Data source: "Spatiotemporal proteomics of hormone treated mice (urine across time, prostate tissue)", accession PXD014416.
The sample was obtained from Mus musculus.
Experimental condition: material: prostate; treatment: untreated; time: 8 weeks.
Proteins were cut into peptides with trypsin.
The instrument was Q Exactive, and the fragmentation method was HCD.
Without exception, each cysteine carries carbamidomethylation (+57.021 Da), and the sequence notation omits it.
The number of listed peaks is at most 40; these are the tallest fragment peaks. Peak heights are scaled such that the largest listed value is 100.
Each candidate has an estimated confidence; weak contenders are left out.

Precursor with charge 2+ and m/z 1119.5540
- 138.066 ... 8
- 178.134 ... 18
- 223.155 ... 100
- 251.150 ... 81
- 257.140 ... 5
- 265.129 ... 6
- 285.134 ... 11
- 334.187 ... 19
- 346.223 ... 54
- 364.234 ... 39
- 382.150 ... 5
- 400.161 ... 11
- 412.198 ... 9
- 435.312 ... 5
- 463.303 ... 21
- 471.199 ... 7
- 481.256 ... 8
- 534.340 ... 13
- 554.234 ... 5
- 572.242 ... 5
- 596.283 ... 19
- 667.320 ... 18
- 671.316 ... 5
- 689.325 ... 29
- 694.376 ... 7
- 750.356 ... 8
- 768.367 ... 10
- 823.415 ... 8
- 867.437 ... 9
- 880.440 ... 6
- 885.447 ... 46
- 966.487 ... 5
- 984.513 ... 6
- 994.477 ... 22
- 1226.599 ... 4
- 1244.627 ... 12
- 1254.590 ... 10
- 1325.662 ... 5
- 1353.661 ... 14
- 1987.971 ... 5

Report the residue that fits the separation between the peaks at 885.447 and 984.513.
The observed gap, 99.066, agrees with the residue mass of valine (V), 99.068.

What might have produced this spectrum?
HIIVACEGNPYVPVHFDATV, high

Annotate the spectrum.
223.155 a2, 251.150 b2, 257.140 int HF-CO, 285.134 int HF, 334.187 int PVH, 346.223 b3-H2O, 364.234 b3, 400.161 int HFD, 463.303 b4, 471.199 int HFDA, 481.256 int PVHF, 534.340 b5, 596.283 int PVHFD, 667.320 int PVHFDA, 671.316 y6-H2O, 689.325 y6, 694.376 b6, 823.415 b7, 867.437 y8-H2O, 880.440 b8, 885.447 y8, 966.487 a9, 984.513 y9, 994.477 b9, 1226.599 a11, 1244.627 y11, 1254.590 b11, 1325.662 a12, 1353.661 b12, 1987.971 y18

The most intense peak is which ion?
The ion a2 gives the peak at m/z 223.155; it corresponds to the first 2 residues (HI), charge 1+, minus CO.

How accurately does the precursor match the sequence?
A theoretical m/z of 1119.5542 puts the error at -0.2 ppm.

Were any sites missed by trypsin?
No missed cleavages.